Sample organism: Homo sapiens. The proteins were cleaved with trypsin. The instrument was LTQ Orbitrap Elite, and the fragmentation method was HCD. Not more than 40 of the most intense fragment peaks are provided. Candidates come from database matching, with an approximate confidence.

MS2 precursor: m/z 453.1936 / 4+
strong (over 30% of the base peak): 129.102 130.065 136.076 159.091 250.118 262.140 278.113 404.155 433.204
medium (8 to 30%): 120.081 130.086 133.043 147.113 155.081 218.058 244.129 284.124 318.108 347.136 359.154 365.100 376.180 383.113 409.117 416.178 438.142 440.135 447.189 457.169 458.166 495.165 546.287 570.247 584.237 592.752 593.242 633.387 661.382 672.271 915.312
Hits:
* NYC[Carbamidomethyl]GLPGEYWLGNDK with an aluminium ion in place of three protons (+23.958 Da) (unlocalised)	90%
From protein: Fibrinogen beta chain (FGB, P02675)
Residues: 314-328
Protein's organism: Homo sapiens
Fragment assignments: 433.204 (y(4)+) | 159.091 (W immonium) | 250.118 (a(2)+) | 136.076 (Y immonium) | 278.113 (b(2)+) | 262.140 (y(2)+) | 129.102 (y(1)-H2O+) | 147.113 (y(1)+) | 495.165 (b(4)+) | 438.142 (b(3)+) | 244.129 (y(2)-H2O+) | 546.287 (y(5)+) | 133.043 (C(cam) immonium) | 218.058 (int(C[Carbamidomethyl]G)) | 155.081 (int(PG)) | 592.752 (y(10)-H2O++) | 359.154 (y(3)-NH3+) | 376.180 (y(3)+) | 130.086 (y(1)-NH3+) | 915.312 (b(8)+) | 416.178 (y(4)-NH3+) | 593.242 (y(10)-NH3++)